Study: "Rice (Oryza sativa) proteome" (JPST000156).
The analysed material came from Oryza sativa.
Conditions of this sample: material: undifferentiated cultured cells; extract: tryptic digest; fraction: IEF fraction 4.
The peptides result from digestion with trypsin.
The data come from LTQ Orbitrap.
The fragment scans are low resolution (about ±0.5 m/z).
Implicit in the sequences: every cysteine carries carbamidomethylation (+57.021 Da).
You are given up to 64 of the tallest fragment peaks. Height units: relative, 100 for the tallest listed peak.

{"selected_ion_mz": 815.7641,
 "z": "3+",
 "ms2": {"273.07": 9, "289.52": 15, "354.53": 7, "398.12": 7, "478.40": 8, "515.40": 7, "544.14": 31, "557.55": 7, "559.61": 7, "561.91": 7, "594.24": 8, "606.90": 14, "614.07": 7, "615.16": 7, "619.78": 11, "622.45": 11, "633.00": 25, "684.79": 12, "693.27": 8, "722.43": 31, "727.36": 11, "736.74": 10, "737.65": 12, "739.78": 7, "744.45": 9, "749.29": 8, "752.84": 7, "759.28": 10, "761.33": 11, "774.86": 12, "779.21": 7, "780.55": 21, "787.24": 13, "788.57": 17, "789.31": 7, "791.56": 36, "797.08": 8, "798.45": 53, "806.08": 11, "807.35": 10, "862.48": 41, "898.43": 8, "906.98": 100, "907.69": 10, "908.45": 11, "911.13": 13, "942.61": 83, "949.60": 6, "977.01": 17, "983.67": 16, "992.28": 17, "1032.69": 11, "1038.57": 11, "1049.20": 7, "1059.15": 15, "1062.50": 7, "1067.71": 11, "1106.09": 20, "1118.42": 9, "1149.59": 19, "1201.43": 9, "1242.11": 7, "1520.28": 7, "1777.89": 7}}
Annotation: y(4) at 478.40 | y(6) +PF at 722.43 | y(8) +NL at 949.60 | y(16)²⁺ at 906.98 | y(17)²⁺ +A at 942.61 | y(18)²⁺ +V at 992.28 | y(20)²⁺ +VE at 1106.09 | y(20)³⁺ at 737.65 | b(6) at 633.00 | b(8) +PG at 787.24 | b(13)²⁺ at 684.79 | b(14)²⁺ +Q at 749.29 | b(15)²⁺ +N at 806.08 | b(16)²⁺ +L at 862.48 | b(17)²⁺ +P at 911.13 | b(20)²⁺ +FGV at 1062.50 | b(5)-H2O at 544.14 | b(14)-H2O²⁺ at 739.78 | a(8) at 759.28
Proposed peptide: SFVEVAPGSHFPIQNLPFGVFR, 0.99
Mods: none
Theoretical neutral mass: 2444.2641 Da
Precursor error: +2.6 ppm
Intensity explained: 47%
Backbone bonds with an ion: 12 of 21
Order not shown by the fragments: S1-F2, V3-E4, P7-G8, S9-I13, G19-V20, F21-R22